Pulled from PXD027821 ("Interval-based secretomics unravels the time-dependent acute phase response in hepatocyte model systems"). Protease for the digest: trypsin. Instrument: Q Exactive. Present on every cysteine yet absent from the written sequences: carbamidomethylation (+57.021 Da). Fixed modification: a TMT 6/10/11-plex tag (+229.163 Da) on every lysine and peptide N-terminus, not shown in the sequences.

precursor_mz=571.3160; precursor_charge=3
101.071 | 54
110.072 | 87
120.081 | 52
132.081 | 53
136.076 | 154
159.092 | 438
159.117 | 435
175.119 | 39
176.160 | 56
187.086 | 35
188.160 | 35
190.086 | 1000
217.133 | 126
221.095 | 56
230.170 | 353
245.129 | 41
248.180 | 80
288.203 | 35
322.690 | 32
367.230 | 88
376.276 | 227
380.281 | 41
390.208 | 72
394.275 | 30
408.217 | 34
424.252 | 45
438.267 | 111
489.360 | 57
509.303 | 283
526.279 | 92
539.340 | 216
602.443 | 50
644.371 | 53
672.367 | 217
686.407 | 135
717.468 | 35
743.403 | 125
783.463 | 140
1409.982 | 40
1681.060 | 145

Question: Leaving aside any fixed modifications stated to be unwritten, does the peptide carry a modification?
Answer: The answer is no.

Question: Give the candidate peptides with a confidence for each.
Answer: HAAYAWPFYK, probability 0.99

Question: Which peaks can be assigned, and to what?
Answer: W immonium 159.092, whole tag 230.170, b3 509.303, y1 376.276, b4 672.367, y2 539.340, Y immonium 136.076, y4 783.463, y3 686.407, internal-PF-CO 217.133, b5 743.403, b2 438.267, b1 367.230, H immonium 110.072, a4 644.371, F immonium 120.081, internal-PF 245.129

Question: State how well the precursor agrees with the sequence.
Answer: The error is -1.5 ppm relative to the theoretical m/z of 571.3169.

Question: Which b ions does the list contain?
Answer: b1, b2, b3, b4 and b5.

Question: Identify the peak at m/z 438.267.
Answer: The peak at m/z 438.267 comes from b2, that is, the first 2 residues (HA), charge 1+.